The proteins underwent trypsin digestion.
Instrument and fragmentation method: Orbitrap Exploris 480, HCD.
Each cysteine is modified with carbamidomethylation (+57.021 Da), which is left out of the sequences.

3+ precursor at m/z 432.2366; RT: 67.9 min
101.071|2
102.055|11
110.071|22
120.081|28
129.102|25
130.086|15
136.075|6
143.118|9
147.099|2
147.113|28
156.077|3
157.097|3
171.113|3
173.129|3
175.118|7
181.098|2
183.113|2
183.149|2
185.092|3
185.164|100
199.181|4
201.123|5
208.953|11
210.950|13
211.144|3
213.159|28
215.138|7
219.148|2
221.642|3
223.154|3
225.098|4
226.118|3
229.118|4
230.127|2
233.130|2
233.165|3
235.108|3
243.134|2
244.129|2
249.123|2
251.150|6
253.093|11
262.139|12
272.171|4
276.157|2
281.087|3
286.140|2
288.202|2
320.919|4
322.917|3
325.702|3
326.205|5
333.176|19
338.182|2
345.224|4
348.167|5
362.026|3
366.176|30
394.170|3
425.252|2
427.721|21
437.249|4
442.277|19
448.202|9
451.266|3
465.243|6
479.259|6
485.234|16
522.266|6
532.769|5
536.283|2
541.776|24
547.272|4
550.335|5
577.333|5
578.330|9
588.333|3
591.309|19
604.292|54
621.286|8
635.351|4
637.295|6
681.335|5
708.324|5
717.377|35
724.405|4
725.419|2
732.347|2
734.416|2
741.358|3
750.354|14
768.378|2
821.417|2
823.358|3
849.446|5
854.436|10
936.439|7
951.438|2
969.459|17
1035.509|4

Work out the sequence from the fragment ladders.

Precursor record: m/z 432.2366 | charge 3+ | neutral mass 1293.688 Da.

y ladder, starting at 19.018 for water plus a proton, read from the C-terminus:
y1 147.113: +128.095 = K
y2 262.139: +115.026 = D
y3 333.176: +71.037 = A
y4 448.202: +115.026 = D
y5 547.272: +99.070 = V
y6 604.292: +57.020 = G
y7 717.377: +113.085 = L/I
y8 854.436: +137.059 = H
y9 969.459: +115.023 = D
Difference between MH+ and the last y ion: 325.24 = a gap of unknown composition

With a proton (1.007) as the starting point, the b ladder from the N-terminus reads:
b2 213.159: +212.152 = a gap that fits L/I + V (order open)
b? 578.330: +365.171 = a gap of unknown composition

Between the cleavages of b 213.159 and y 969.459, by the precursor mass: 113.08 = L/I

These steps get as far as (212.152 Da)LDHLGVDADK, leaving the gaps open. Mass does not tell L from I, so L stands for either.

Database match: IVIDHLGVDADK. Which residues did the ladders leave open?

212.152: IV, 212.152 by calculation
The whole peptide comes to 1293.693 Da, against 1293.688 measured.

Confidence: 99%
Assignments: a2 (185.164), y6 (604.292), y7 (717.377), internal IDH (366.176), y1 (147.113), b2 (213.159), y1-H2O (129.102), y10^2 (541.776), imm. H (110.071), y8^2 (427.721), y11^2 (591.309), y3 (333.176), y9 (969.459), y9^2 (485.234), y1-NH3 (130.086), y2 (262.139), internal DH (253.093), y8 (854.436), b5 (578.330), internal LG-CO (143.118), y4 (448.202), internal IDHL (479.259), internal HL (251.150), internal VIDH (465.243), internal ID-CO (201.123), a5 (550.335), y10-H2O^2 (532.769), y5 (547.272), internal ID (229.118), internal DH-CO (225.098), internal HL-CO (223.154), internal LG (171.113), internal GV (157.097), y2-H2O (244.129), internal VDA (286.140)